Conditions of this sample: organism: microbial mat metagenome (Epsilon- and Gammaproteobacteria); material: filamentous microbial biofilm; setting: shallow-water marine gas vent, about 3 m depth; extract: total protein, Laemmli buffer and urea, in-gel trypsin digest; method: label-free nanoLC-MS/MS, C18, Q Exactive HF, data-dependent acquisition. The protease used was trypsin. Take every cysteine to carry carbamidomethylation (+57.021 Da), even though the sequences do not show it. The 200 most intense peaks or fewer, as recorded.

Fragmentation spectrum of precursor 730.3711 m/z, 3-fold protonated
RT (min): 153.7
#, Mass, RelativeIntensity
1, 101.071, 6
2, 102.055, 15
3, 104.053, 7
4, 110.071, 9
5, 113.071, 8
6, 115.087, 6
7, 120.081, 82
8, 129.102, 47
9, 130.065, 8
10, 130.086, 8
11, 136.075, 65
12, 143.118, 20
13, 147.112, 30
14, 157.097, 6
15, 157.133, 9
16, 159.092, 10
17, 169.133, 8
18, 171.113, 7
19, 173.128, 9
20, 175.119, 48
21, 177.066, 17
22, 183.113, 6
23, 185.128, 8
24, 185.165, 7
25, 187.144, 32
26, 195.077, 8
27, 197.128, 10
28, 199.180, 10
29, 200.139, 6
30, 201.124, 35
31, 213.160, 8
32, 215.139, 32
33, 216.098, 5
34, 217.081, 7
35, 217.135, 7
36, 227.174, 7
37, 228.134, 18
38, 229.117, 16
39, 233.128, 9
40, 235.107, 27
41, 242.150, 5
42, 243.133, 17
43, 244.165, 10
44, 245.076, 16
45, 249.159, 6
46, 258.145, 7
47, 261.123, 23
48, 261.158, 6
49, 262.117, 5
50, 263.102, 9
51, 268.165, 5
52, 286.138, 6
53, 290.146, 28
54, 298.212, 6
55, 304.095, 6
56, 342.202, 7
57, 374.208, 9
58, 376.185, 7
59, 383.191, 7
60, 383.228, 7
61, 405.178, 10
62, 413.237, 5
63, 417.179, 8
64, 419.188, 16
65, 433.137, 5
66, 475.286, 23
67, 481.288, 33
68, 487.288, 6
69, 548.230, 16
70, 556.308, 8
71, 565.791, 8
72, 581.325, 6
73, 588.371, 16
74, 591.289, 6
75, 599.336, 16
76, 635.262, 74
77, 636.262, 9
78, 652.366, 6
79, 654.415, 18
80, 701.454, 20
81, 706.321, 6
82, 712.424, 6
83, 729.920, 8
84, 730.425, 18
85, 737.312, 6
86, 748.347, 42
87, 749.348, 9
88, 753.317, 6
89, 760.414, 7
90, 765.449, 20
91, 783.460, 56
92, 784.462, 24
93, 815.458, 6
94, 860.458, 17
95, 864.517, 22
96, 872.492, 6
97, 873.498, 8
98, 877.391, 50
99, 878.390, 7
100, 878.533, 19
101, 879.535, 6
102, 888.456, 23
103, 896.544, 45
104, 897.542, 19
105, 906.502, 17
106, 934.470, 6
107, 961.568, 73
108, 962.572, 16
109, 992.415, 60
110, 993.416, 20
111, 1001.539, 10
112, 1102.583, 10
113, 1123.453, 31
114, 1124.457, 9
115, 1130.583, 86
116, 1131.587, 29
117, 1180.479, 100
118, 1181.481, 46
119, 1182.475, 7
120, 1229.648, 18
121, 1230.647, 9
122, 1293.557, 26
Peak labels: 175.119 (y1 +R), 290.146 (y2 +D), 419.188 (y3 +E), 548.230 (y4 +E), 635.262 (y5 +S), 748.347 (y6 +L), 877.391 (y7 +E), 992.415 (y8 +D), 1123.453 (y9 +M), 1180.479 (y10 +G), 1293.557 (y11 +L), 243.133 (b2 +EL), 599.336 (b5 +KDI), 712.424 (b6 +I), 783.460 (b7 +A), 896.544 (b8 +I), 581.325 (b5-18), 765.449 (b7-18), 383.228 (b7-18^2), 878.533 (b8-18), 102.055 (a1), 215.139 (a2), 298.212 (IIA internal), 304.095 (GMD internal), 342.202 (DII internal), 413.237 (DIIA internal), 417.179 (LGMD internal), 433.137 (GMDE internal), 104.053 (M immonium), 636.262 (y5 iso1), 749.348 (y6 iso1), 784.462 (b7 iso1), 878.390 (y7 iso1), 879.535 (b8-18 iso1), 897.542 (b8 iso1), 993.416 (y8 iso1), 1124.457 (y9 iso1), 1181.481 (y10 iso1), 1182.475 (y10 iso2)
Rank 1: ELKDIIAILGMDELSEEDR
P(correct): 99%
PTMs: none | Molecular formula: C93H157N23O35S | Precursor error: -0.8 ppm | Intensity explained: 42% | Observed mass: 2188.091 Da | Order not fixed by the main ion series: E1-L2, K3-I5